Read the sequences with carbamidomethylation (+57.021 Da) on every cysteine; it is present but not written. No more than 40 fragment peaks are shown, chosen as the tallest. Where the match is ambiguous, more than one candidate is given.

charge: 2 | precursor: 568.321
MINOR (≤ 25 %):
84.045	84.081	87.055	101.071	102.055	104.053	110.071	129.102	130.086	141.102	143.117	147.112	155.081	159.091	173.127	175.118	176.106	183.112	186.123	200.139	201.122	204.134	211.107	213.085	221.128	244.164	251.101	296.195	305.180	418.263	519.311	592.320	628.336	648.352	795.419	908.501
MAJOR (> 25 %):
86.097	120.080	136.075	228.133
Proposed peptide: LNIFETLTGK
P(correct): 99%
Modified residues: none; Formula: C52H86N12O16; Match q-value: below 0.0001; Protein: Vitellogenin domain-containing protein (apobb.1, A0A671W882); Taxon: Sparus aurata; Precursor neutral mass: 1134.627 Da; Residues the ladder does not order: L1-N2
What each peak is:
mz,ion
84.045,Imm-E-H2O
84.081,Imm-K-NH3
86.097,Imm-L/I
87.055,Imm-N
102.055,Imm-E
120.080,Imm-F
129.102,y1-H2O
130.086,y1-NH3
147.112,y1
186.123,y2-H2O
200.139,a2
204.134,y2
211.107,b2-NH3
228.133,b2
305.180,y3
418.263,y4
519.311,y5
648.352,y6
795.419,y7
908.501,y8

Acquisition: Derived from Sparus aurata. Conditions of this sample: material: skin mucus; treatment: repeated net-handling. Digested with trypsin. Tandem mass spectra were obtained on Q Exactive.